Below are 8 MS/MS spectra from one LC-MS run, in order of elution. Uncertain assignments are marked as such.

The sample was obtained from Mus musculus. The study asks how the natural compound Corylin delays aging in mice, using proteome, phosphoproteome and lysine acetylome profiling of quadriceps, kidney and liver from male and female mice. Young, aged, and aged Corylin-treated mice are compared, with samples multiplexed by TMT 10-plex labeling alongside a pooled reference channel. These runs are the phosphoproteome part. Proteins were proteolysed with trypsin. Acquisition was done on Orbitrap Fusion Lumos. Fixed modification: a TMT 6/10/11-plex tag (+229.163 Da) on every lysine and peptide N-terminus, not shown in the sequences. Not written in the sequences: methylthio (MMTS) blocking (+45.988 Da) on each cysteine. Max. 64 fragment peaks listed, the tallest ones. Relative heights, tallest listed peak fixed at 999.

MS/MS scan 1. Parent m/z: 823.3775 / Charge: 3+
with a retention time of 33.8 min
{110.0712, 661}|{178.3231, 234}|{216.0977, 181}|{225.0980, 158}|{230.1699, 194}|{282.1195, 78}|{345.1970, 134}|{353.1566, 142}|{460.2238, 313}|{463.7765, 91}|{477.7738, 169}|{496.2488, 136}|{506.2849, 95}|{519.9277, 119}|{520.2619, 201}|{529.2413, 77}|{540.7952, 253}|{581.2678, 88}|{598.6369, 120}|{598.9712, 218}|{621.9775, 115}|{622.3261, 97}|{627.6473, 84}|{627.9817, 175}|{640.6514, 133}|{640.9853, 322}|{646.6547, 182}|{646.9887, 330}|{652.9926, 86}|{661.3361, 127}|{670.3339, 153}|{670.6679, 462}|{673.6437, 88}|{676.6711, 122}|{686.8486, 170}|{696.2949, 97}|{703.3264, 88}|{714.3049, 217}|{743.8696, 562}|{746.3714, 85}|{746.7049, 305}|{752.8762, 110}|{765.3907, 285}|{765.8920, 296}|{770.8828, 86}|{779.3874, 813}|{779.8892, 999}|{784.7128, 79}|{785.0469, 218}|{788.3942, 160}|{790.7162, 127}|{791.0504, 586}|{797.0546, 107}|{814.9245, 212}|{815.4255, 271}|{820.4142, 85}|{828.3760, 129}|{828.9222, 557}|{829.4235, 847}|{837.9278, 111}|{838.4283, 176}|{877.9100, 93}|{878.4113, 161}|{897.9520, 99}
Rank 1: DDKHGS(ph)YENAVHSGALDD
Certainty: 99%
Bonds covered: 6 of 17
Fragment matches:
110.0712	imm(H)
216.0977	int. SGA
230.1699	intact tag
282.1195	int. HSG
345.1970	b1
353.1566	int. HSGA
460.2238	b2
477.7738	b4++
506.2849	b5++
540.7952	b6-H3PO4++
581.2678	b6-NH3++
622.3261	b7-H3PO4++
686.8486	b8-H3PO4++
696.2949	y7-H2O
714.3049	y7
743.8696	b9-H3PO4++
779.3874	b10-H3PO4++
779.8892	b10-H3PO4++ 13C
790.7162	precursor-H3PO4+++
828.3760	b10++
828.9222	b11-H3PO4++
829.4235	b11-H3PO4++ 13C
877.9100	b11++
878.4113	b11++ 13C

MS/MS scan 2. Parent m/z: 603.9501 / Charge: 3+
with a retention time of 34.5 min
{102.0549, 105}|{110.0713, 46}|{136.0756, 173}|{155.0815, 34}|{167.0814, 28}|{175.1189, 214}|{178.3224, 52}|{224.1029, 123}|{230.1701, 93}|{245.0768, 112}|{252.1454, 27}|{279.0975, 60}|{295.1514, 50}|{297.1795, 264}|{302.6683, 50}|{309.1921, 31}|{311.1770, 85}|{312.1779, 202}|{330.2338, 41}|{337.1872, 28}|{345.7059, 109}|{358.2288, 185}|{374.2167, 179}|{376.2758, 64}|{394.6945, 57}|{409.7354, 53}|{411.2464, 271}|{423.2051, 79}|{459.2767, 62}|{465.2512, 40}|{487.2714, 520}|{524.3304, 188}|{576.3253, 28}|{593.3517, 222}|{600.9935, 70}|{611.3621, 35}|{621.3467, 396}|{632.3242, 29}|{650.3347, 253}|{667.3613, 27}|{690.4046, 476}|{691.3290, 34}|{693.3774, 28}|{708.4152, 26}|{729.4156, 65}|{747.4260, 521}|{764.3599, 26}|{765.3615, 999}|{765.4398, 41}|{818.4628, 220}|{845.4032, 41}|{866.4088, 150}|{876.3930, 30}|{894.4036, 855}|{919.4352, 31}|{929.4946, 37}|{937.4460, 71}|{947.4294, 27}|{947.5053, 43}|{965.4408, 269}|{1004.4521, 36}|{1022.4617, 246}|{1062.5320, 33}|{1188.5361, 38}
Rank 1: QEYDEAGPS(ph)IVHR
Certainty: 99%
Bonds covered: 12 of 12
Fragment matches:
102.0549	imm(E)
110.0713	imm(H)
136.0756	imm(Y)
155.0815	int. GP
175.1189	y1
230.1701	intact tag
245.0768	int. DE
279.0975	int. YD
295.1514	y2-NH3
297.1795	y5-H3PO4++
312.1779	y2
330.2338	a1
345.7059	y6-H3PO4++
358.2288	b1
374.2167	y7-H3PO4++
394.6945	y6++
409.7354	y8-H3PO4++
411.2464	y3
423.2051	y7++
459.2767	a2
487.2714	b2
524.3304	y4
593.3517	y5-H3PO4
632.3242	b3-H2O
650.3347	b3
690.4046	y6-H3PO4
691.3290	y5
747.4260	y7-H3PO4
765.3615	b4
818.4628	y8-H3PO4
845.4032	y7
866.4088	a5
876.3930	b5-H2O
894.4036	b5
937.4460	a6
947.4294	b6-H2O
947.5053	y9-H3PO4
965.4408	b6
1004.4521	b7-H2O
1022.4617	b7
1062.5320	y10-H3PO4
1188.5361	b9-H3PO4

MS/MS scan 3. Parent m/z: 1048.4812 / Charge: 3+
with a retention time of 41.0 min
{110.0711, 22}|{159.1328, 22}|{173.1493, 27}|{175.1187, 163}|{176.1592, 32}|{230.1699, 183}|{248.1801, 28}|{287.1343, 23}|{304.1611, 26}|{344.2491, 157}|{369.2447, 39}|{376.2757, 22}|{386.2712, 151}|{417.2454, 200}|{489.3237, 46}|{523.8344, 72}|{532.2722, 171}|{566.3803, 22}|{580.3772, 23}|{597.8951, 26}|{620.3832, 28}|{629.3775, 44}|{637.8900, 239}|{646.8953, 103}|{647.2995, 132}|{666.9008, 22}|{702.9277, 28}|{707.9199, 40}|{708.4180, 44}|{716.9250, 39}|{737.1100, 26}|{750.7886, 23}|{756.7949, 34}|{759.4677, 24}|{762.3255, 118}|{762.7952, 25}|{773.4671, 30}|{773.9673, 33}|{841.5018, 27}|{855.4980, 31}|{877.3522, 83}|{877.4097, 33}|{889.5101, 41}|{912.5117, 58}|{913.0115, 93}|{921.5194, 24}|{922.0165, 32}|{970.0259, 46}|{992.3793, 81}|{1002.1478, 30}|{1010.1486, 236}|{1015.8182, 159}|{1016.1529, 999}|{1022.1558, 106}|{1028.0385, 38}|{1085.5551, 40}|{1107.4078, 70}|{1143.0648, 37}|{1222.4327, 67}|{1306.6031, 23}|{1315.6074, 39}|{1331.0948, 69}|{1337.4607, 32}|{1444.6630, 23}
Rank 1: RPHKS(ph)LDGTLYDDDDDDDDIER
Certainty: 98%
Bonds covered: 14 of 21
Fragment matches:
110.0711	imm(H)
175.1187	y1
230.1699	intact tag
287.1343	y2-NH3
304.1611	y2
386.2712	b1
417.2454	y3
489.3237	b4++
523.8344	b5-H3PO4++
532.2722	y4
580.3772	b6-H3PO4++
620.3832	b3
637.8900	b7-H3PO4++
647.2995	y5
716.9250	b9-H3PO4++
762.3255	y6
773.4671	b10-H3PO4++
773.9673	b10-H3PO4++ 13C
877.3522	y7
912.5117	b12-H3PO4++
913.0115	b12-H3PO4++ 13C
970.0259	b13-H3PO4++
992.3793	y8
1015.8182	precursor-H3PO4+++
1107.4078	y9
1222.4327	y10
1337.4607	y11

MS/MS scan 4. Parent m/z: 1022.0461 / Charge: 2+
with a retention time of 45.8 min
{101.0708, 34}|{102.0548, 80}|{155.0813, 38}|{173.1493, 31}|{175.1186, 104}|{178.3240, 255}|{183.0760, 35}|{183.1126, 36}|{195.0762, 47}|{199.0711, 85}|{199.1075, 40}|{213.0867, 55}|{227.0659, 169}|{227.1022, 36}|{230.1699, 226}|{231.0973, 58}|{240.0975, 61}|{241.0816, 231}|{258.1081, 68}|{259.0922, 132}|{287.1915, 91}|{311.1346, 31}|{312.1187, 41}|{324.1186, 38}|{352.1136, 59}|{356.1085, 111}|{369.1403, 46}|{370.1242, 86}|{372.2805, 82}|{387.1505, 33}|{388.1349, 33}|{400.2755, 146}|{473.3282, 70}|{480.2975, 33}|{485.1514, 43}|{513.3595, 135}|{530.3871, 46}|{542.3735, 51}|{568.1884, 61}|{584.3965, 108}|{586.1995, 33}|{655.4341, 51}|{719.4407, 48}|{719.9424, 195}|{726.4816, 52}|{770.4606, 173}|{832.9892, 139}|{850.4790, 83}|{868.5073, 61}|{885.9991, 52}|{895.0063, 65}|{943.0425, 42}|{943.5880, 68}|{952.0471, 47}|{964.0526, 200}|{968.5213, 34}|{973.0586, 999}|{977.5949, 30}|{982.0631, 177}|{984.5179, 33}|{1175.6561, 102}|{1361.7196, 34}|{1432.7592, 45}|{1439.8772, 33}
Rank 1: GILAADES(ph)VGSMAKR
Certainty: 60%
Not ruled out: GILAADESVGS(ph)MAKR [30%]
Fragment matches for the first candidate:
102.0548	imm(E)
175.1186	y1
230.1699	intact tag
258.1081	int. AAD
287.1915	b1
372.2805	a2
387.1505	int. AADE
400.2755	b2
513.3595	b3
584.3965	b4
655.4341	b5
770.4606	b6
885.9991	b14-H3PO4++
968.5213	b8-H3PO4
973.0586	precursor-H3PO4++

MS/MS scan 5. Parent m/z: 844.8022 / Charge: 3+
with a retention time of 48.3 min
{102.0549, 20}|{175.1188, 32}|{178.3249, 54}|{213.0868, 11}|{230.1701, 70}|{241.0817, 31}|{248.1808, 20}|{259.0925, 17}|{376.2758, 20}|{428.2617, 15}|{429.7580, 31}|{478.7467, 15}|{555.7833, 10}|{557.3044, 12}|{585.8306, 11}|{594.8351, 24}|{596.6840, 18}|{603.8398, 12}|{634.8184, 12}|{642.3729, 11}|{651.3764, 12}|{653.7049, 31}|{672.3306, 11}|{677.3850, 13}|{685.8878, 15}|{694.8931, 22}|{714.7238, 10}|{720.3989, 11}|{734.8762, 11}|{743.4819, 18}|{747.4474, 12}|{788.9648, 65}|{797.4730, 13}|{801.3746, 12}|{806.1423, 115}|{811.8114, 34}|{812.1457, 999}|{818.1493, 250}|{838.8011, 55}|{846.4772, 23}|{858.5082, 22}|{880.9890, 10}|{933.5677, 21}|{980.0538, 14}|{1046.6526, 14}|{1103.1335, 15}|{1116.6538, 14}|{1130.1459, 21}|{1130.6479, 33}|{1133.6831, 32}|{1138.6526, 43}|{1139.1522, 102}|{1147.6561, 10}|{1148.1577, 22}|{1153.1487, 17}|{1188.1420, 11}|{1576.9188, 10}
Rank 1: SKS(ph)DATASISLSSNLKR
Certainty: 70%
Not ruled out: S(ph)KSDATASISLSSNLKR [25%]
Fragment matches for the first candidate:
175.1188	y1
230.1701	intact tag
429.7580	b4-H3PO4++
478.7467	b4++
555.7833	b6-H2O++
594.8351	b8-H3PO4++
634.8184	b8-H2O++
651.3764	b9-H3PO4++
694.8931	b10-H3PO4++
734.8762	b10-H2O++
743.4819	b3-H3PO4
788.9648	y13++
812.1457	precursor-H3PO4+++
838.8011	precursor-H2O+++
846.4772	y14++
858.5082	b4-H3PO4
880.9890	y15-H3PO4++
933.5677	y6
1046.6526	y7
1116.6538	y8-NH3
1133.6831	y8
1576.9188	y13

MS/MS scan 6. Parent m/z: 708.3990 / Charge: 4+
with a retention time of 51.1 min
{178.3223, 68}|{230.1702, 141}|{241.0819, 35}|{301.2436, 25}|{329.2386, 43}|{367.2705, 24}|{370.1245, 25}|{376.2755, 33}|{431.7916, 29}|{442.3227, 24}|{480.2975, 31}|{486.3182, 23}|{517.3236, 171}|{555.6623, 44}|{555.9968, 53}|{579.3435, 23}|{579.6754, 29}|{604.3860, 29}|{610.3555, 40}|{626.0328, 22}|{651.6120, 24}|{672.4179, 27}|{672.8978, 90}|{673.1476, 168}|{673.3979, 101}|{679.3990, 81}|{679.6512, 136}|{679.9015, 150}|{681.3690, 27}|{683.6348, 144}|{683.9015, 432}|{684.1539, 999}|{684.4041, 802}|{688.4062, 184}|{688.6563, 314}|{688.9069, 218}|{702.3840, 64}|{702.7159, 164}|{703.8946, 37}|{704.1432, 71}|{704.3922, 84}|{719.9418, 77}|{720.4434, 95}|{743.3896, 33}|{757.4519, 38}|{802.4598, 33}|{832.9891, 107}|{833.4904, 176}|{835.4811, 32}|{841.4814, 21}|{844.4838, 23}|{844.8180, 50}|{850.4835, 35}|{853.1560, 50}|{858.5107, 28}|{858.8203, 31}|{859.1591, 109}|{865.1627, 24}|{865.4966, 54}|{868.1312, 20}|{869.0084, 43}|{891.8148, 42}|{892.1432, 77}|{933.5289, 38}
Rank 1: VISSIEQKTS(ph)ADGNEKK
Certainty: 65%
Not ruled out: VISSIEQKT(ph)SADGNEKK [25%]
Fragment matches for the first candidate:
230.1702	intact tag
301.2436	a1
329.2386	b1
367.2705	y2++
376.2755	y1
431.7916	y3++
442.3227	b2
480.2975	y4-NH3++
517.3236	y5++
610.3555	y7++
672.4179	b8++
683.9015	precursor-H3PO4++++
684.1539	precursor-H3PO4++++ 13C
684.4041	precursor-H3PO4++++ 13C2
703.8946	precursor-H2O++++
704.1432	precursor-NH3++++
704.3922	precursor-NH3++++ 13C
757.4519	b10-H3PO4++
850.4835	b12-H3PO4++
858.5107	b6

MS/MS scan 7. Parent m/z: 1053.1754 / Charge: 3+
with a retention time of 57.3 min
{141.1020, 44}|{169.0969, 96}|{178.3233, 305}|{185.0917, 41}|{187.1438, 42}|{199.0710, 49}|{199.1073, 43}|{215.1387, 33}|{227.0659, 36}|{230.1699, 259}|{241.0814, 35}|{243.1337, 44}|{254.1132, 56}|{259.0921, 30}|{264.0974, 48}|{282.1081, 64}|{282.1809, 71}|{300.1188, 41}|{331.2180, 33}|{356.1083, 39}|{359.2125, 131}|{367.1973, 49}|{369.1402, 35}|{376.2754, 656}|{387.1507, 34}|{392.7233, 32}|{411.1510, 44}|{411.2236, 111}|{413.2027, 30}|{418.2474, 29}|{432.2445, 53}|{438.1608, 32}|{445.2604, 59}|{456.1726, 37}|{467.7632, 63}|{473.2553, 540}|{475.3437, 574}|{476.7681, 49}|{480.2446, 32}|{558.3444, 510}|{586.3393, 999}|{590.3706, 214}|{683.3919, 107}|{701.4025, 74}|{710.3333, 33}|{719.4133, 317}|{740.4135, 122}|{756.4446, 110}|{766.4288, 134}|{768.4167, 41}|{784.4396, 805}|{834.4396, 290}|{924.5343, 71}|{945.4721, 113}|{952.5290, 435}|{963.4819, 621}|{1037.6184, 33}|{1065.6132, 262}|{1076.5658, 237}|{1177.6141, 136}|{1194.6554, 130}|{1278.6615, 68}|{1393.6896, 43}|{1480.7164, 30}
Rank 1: ENIPTPALESTES(ph)SNTTIEDEDVK
Certainty: 30%
Not ruled out: ENIPTPALES(ph)TESSNTTIEDEDVK [25%]; ENIPTPALESTESS(ph)NTTIEDEDVK [25%]; ENIPTPALEST(ph)ESSNTTIEDEDVK [15%]
Fragment matches for the first candidate:
141.1020	int. PA-CO
169.0969	int. PA
187.1438	int. TI-CO
199.1073	int. PT
215.1387	int. TI
230.1699	intact tag
243.1337	int. LE
282.1809	int. PAL
331.2180	a1
359.2125	b1
367.1973	int. PTPA
376.2754	y1
411.2236	int. PALE
445.2604	a2
473.2553	b2
475.3437	y2
558.3444	a3
586.3393	b3
590.3706	y3
683.3919	b4
701.4025	y4-H2O
719.4133	y4
756.4446	a5
766.4288	b5-H2O
784.4396	b5
834.4396	y5
924.5343	a7
945.4721	y6-H2O
952.5290	b7
963.4819	y6
1037.6184	a8
1065.6132	b8
1076.5658	y7
1177.6141	y8
1194.6554	b9
1278.6615	y9

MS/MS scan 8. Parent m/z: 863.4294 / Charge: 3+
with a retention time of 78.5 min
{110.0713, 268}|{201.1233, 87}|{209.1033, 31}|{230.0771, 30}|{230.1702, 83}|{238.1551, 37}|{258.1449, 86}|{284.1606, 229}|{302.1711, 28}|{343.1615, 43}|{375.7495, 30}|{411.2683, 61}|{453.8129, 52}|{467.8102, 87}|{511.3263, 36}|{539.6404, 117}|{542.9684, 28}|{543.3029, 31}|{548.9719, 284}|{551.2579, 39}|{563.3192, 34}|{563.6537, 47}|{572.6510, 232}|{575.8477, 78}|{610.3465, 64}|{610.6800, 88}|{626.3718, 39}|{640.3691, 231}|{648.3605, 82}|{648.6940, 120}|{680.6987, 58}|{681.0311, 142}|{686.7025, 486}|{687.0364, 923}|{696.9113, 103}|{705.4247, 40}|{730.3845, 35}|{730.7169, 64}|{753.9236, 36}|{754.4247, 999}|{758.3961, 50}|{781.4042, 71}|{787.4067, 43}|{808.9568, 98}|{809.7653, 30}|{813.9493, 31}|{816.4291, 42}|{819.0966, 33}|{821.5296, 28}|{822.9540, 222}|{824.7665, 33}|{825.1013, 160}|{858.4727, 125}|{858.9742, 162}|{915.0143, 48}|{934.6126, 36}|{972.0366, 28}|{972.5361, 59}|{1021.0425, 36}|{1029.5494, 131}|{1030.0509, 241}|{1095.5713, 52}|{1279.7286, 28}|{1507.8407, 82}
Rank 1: YKAISEELDHALNDMTS(ph)I
Certainty: 70%
Not ruled out: YKAISEELDHALNDMT(ph)SI [30%]
Fragment matches for the first candidate:
110.0713	imm(H)
201.1233	y2-H3PO4
230.1702	intact tag
302.1711	y3-H3PO4
343.1615	int. LND
375.7495	b2++
411.2683	b3++
467.8102	b4++
511.3263	b5++
575.8477	b6++
640.3691	b7++
696.9113	b8++
754.4247	b9++
813.9493	b10-H2O++
821.5296	b3
822.9540	b10++
858.4727	b11++
858.9742	b11++ 13C
915.0143	b12++
934.6126	b4
972.0366	b13++
972.5361	b13++ 13C
1021.0425	b14-NH3++
1029.5494	b14++
1030.0509	b14++ 13C
1279.7286	b7
1507.8407	b9